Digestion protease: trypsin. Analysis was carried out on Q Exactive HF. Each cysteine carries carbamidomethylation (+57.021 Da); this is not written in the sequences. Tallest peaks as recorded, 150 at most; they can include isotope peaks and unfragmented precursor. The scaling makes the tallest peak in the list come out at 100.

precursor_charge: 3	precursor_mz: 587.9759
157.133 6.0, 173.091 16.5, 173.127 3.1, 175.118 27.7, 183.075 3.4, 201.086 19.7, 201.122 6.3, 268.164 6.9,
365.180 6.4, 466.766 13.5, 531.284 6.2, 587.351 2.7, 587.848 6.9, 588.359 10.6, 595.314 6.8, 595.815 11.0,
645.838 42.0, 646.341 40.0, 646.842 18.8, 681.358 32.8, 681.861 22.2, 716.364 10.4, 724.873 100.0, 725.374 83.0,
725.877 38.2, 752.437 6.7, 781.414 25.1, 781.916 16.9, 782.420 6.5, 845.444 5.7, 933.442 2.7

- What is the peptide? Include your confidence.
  {"EAISATQEYPIRVER": 0.99}

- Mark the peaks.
  173.09,a2
173.13,internal IS-CO
175.12,y1
183.08,b2-H2O
201.09,b2
201.12,internal IS
466.77,y7++
531.28,y8++
595.31,y9++
645.84,y10++
646.34,y10++ 13C
646.84,y10++ 13C2
681.36,y11++
681.86,y11++ 13C
716.36,y12-NH3++
724.87,y12++
725.37,y12++ 13C
725.88,y12++ 13C2
752.44,y6-NH3
781.41,y13++
781.92,y13++ 13C
782.42,y13++ 13C2

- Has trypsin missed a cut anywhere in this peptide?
  1 found, after R12.

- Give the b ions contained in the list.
  b2.

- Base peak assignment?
  The annotation at m/z 724.873 is y12++, which stands for the last 12 residues (SATQEYPIRVER), charge 2+.